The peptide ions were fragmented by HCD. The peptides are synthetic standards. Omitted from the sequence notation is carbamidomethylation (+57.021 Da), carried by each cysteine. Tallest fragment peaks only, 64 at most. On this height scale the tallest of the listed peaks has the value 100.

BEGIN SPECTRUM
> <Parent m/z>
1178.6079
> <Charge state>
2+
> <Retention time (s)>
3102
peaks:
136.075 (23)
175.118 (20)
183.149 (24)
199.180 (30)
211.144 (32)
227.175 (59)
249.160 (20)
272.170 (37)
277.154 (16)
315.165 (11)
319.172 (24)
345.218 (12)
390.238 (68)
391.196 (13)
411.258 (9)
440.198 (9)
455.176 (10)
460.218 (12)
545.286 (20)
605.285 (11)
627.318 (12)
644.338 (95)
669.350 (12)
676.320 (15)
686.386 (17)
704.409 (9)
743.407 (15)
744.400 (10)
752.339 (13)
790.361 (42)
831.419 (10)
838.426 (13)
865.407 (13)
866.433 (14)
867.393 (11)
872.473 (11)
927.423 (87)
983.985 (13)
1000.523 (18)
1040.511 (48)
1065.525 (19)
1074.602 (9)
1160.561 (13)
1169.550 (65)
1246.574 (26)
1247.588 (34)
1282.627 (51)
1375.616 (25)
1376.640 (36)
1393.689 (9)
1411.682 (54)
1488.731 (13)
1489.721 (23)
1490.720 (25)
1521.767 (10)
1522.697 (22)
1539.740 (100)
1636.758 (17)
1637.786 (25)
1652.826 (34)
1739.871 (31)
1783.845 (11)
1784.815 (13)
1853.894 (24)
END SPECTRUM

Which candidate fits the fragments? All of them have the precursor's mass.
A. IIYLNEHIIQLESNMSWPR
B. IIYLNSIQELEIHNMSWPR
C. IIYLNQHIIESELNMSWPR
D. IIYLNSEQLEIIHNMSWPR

Best fit: B

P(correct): 0.99
Peaks accounted for: 1539.740 y12 | 927.423 y7 | 390.238 b3 | 1169.550 y9 | 227.175 b2 | 1411.682 y11 | 1282.627 y10 | 1040.511 y8 | 790.361 y6 | 272.170 y2 | 1652.826 y13 | 1739.871 y14 | 199.180 a2 | 1853.894 y15 | 136.075 imm. Y | 1522.697 y12-17 | 545.286 y4 | 175.118 y1 | 249.160 internal IY-28 | 1065.525 y17^2+ | 686.386 b6-18 | 277.154 internal IY | 676.320 y5 | 983.985 y16^2+ | 391.196 internal YLN | 315.165 internal LNS | 1393.689 y11-18 | 1074.602 b9 | 704.409 b6